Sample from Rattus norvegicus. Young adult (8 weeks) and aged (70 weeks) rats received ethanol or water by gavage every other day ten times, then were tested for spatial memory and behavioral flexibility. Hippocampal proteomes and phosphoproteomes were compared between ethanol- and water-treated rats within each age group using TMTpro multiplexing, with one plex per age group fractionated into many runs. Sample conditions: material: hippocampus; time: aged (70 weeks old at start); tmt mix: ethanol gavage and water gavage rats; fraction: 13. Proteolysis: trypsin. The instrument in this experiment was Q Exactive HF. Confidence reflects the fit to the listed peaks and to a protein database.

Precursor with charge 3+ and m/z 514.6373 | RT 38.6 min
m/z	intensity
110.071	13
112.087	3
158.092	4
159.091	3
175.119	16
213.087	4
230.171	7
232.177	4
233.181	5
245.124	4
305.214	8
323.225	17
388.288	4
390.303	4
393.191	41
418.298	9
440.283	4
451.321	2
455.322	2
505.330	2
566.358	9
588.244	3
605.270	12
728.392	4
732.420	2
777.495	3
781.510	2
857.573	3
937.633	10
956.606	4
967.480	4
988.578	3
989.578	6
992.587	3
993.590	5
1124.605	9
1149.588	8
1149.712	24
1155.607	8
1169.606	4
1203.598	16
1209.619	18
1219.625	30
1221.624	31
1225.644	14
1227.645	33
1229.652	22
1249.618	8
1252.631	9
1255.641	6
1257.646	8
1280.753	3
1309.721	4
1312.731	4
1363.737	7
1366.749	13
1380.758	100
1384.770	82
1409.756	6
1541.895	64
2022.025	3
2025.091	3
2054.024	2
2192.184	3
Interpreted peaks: 1541.90 (prec); 393.19 (y3); 1149.71 (b5); 175.12 (y1); 605.27 (y5); 937.63 (b3); 418.30 (b1); 1124.61 (y7); 566.36 (b5-H2O++); 305.21 (whole tag); 158.09 (y1-NH3); 390.30 (a1); 245.12 (y2-NH3); 1280.75 (b6); 112.09 (imm R-NH3); 588.24 (y5-NH3); 505.33 (b2)
Rank 1: (+304.21)-ISK(+304.21)PDMSR - 99%
Share of listed intensity explained: 29%; Backbone bonds with an ion: 6 of 7; Precursor neutral mass: 1540.890 Da; Order not shown by the fragments: P4-D5